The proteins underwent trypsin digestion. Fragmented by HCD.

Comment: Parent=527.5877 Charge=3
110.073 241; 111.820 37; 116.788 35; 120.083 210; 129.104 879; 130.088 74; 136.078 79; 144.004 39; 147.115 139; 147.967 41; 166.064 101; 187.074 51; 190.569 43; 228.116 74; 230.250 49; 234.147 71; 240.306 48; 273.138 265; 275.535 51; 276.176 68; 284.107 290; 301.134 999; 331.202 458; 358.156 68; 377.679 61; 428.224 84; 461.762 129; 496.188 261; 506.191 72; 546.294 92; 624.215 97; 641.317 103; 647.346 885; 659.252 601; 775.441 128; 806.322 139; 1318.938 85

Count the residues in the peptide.
The peptide has 14 residues.

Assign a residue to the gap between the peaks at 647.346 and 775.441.
Delta = 128.095; match: lysine (K) (residue mass 128.095).

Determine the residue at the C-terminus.
Lysine (K)

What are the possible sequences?
YHGGEDFKTTNPSK
ID confidence: confident

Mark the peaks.
Imm-H 110.073, Imm-F 120.083, y1-H2O 129.104, y1-NH3 130.088, Imm-Y 136.078, y1 147.115, internal-GE 187.074, y2 234.147, a2 273.138, internal-FK 276.176, b2 301.134, y3 331.202, b3 358.156, y4-NH3 428.224, y8^2 461.762, y5 546.294, y6 647.346, b6 659.252, y7 775.441, b7 806.322